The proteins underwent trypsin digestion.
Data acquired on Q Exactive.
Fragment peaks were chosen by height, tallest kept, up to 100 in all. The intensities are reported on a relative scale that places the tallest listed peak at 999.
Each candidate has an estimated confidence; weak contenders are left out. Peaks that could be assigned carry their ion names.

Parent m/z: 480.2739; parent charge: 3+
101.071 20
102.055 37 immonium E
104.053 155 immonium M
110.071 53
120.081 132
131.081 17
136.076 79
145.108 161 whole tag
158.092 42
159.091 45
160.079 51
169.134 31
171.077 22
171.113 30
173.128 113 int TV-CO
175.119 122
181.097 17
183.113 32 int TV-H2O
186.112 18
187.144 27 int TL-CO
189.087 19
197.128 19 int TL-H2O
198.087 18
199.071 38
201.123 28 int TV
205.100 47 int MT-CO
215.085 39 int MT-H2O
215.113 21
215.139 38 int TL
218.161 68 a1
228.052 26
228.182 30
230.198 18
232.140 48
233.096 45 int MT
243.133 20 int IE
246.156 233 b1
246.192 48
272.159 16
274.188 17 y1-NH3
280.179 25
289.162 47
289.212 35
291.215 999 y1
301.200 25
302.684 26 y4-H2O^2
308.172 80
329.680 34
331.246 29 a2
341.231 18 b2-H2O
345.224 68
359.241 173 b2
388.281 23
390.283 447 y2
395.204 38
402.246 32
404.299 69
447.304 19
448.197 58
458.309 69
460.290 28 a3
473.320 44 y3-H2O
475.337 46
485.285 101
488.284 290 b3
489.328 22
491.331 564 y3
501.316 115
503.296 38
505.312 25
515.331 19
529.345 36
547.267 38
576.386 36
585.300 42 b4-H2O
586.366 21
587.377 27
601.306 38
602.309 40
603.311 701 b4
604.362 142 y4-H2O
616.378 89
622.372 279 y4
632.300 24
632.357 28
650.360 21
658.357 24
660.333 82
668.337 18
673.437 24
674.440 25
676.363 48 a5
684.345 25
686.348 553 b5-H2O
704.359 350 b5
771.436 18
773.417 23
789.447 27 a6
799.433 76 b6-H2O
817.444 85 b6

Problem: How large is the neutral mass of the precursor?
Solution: Subtract 1.00728 from the m/z and multiply the result by 3: 1437.800 Da.

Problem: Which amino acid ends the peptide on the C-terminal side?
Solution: Lysine (K).

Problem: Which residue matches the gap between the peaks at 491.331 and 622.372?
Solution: Between the peaks lies a gap of 131.041, matching methionine (M), for which the residue mass is 131.040.

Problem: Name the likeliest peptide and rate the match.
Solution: (+144.10)-TIEDTLMTVK(+144.10) (0.99)